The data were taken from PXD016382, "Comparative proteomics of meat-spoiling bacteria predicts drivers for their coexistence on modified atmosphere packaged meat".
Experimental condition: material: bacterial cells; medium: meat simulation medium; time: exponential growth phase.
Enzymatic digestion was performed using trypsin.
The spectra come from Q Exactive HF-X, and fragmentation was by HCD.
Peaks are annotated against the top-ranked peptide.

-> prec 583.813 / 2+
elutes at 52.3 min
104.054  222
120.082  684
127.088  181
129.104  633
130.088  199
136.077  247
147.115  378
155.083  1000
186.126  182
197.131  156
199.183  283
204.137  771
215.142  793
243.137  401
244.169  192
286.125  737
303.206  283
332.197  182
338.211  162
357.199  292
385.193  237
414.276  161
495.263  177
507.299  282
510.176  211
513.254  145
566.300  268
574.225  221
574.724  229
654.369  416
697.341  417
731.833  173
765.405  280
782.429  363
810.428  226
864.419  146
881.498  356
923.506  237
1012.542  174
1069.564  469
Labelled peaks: 147.12 y1, 204.14 y2, 303.21 y3, 507.30 y5, 654.37 y6, 782.43 y7, 881.50 y8, 1012.54 y9, 1069.56 y10, 155.08 b2, 286.13 b3, 385.19 b4, 513.25 b5, 864.42 b8, 129.10 y1-H2O, 130.09 y1-NH3, 186.13 y2-H2O, 765.41 y7-NH3, 127.09 a2, 357.20 a4, 104.05 imm(M), 120.08 imm(F)
Proposed peptide: PGMVQFGFVGK (0.99)
Theoretical neutral mass: 1165.5954 Da | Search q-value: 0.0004 | From protein: Aldehyde-alcohol dehydrogenase (adhE, A0AB35G039) | Protein's organism: Leuconostoc gelidum | Specificity: one end was not made by the enzyme